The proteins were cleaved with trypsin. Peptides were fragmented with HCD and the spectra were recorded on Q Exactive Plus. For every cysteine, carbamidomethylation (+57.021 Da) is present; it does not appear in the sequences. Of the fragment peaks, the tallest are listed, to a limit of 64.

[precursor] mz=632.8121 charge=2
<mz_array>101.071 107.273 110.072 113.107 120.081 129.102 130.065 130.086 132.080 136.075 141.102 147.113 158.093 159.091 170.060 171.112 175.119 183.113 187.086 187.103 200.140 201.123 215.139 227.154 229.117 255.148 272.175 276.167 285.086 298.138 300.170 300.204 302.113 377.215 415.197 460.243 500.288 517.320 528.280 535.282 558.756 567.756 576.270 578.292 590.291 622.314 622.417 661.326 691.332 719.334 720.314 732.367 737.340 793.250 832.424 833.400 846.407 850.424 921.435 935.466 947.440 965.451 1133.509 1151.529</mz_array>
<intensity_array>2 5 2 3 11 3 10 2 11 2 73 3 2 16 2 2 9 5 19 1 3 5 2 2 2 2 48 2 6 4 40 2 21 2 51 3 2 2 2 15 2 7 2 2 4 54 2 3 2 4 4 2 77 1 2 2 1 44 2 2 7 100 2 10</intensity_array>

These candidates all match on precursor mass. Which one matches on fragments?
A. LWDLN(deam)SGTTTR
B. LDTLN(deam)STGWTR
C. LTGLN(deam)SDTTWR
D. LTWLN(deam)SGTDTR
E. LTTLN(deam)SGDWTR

Best fit: A
The number of matched b and y ions is 13 for A, 6 for B, 4 for C, 5 for D and 5 for E.

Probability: 99%
Ion assignments:
| m/z | ion |
|---|---|
| 965.451 | y9 |
| 737.340 | y7 |
| 622.314 | y6 |
| 415.197 | b3 |
| 272.175 | a2 |
| 850.424 | y8 |
| 300.170 | b2 |
| 302.113 | int WD |
| 159.091 | immonium W |
| 535.282 | y5 |
| 1151.529 | y10 |
| 175.119 | y1 |
| 947.440 | y9-H2O |
| 567.756 | y10-NH3 2+ |
| 201.123 | int DL-CO |
| 719.334 | y7-H2O |
| 720.314 | y7-NH3 |
| 377.215 | y3 |
| 276.167 | y2 |
| 229.117 | int DL |
| 528.280 | b4 |
| 833.400 | y8-NH3 |
| 158.093 | y1-NH3 |
| 1133.509 | y10-H2O |
| 500.288 | a4 |
| 576.270 | y10 2+ |